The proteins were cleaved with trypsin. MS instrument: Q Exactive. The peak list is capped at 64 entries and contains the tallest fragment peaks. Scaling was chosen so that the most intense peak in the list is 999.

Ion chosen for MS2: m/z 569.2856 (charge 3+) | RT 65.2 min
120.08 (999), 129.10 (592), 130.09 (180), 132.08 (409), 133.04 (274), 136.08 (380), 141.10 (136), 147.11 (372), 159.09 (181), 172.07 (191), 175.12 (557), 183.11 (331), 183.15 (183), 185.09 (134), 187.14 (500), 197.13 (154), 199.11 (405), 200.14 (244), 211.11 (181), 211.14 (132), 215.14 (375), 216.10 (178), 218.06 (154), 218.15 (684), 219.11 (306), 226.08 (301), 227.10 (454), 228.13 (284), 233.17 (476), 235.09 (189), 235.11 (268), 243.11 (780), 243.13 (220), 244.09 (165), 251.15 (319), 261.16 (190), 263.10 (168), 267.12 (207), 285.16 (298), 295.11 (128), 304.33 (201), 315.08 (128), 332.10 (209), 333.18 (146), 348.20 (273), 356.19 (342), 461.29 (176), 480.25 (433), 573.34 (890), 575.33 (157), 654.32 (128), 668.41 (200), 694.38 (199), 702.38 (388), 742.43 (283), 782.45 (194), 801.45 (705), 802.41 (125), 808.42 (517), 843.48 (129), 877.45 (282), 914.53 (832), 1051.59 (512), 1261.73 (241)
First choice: NQLTTNPENTIFDAK [99%]
Modifications: none | Theoretical neutral mass: 1704.8319 Da | Intensity explained: 29% | Measured neutral mass: 1704.835 Da | Stretches of unproven order: N1-Q2, T4-E8, T10-I11
Fragment annotation:
- 120.08: immonium F
- 129.10: y1-H2O
- 130.09: y1-NH3
- 147.11: y1
- 200.14: y2-H2O
- 218.15: y2
- 226.08: b2-NH3
- 243.11: b2
- 333.18: y3
- 356.19: b3
- 480.25: y4
- 654.32: b6-H2O
- 694.38: y6
- 808.42: y7
Likely interfering peptide: INGC(cam)PLHLVEPSTLR/3 at m/z 569.31, with y1 175.12, b2 228.13, b3 285.16, y5 573.34, y6 702.38, y7 801.45, y8 914.53, y9 1051.59, y11 1261.73